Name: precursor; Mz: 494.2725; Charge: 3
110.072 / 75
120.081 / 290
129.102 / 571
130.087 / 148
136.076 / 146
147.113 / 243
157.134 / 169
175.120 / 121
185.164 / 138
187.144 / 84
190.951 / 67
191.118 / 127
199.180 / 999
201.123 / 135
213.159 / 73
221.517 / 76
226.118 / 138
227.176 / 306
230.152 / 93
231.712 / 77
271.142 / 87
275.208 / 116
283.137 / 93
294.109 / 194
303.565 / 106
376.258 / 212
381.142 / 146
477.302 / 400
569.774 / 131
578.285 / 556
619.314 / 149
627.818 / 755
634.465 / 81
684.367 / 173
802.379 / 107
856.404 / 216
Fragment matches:
147.11	y1
275.21	y2
376.26	y3
477.30	y4
856.40	y7
578.29	y10^2
627.82	y11^2
684.37	y12^2
227.18	b2
129.10	y1-18
130.09	y1-17
230.15	y4-18^2
569.77	y10-17^2
619.31	y11-17^2
199.18	a2
185.16	int(LV-28)
213.16	int(LV)
271.14	int(VGN)
Proposed peptide: LLVGNKC[+47.9847]DLTTKK 85%; or other 15%
Modifications: trioxidation on C7; Chemical formula: C62H113N17O22S; Calculated mass: 1479.7967 Da; Mass error: -0.7 ppm; Cleavages seen: 8 of 12; From protein: small monomeric GTPase (RAB1A, A0A3Q1N147); Residues: 136-148

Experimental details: Species sampled: Bos taurus. The sample: strain: German Holstein; material: kidney cortex and medulla; medium: total mixed ration, 15% crude protein. Enzymatic digestion was performed using trypsin. What were the spectra measured on? Q Exactive HF.